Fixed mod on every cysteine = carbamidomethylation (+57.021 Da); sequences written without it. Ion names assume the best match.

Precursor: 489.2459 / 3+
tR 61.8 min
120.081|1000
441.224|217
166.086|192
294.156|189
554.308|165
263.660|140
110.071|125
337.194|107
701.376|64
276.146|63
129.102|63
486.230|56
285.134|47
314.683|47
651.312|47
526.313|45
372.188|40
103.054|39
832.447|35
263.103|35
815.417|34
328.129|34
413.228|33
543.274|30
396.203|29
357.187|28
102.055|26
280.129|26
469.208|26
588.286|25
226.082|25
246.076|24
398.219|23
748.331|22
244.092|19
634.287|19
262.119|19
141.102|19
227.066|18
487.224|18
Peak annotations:
166.086  y(1)
280.129  y(2)
651.312  y(4)
294.156  b(3)
441.224  b(4)
554.308  b(5)
701.376  b(6)
815.417  b(7)
262.119  y(2)-H2O
263.103  y(2)-NH3
634.287  y(4)-NH3
748.331  y(5)-NH3
276.146  b(3)-H2O
129.102  a(2)
413.228  a(4)
526.313  a(5)
226.082  internal EN-H2O
244.092  internal EN
285.134  internal HF
357.187  internal NK[GG]
372.188  internal K[GG]E
398.219  internal HFI
486.230  internal NK[GG]E
102.055  E immonium
110.071  H immonium
120.081  F immonium
Candidate: GVHFIFNK[GG]ENF (secure, 99%)
Formula: C69H96N18O18
Monoisotopic mass: 1464.7150 Da
Matched intensity: 82%
Bond coverage: 7 of 10
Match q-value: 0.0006
Order not fixed by the main ion series: G1-H3, K8-E9

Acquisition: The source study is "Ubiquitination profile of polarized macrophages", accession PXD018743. The origin of the sample is Mus musculus. Sample details: material: macrophages; treatment: lipopolysaccharide; extract: K-ε-GG ubiquitin remnant peptide enrichment. Proteins were digested with trypsin. The measurements used Q Exactive as the mass spectrometer and HCD for fragmentation.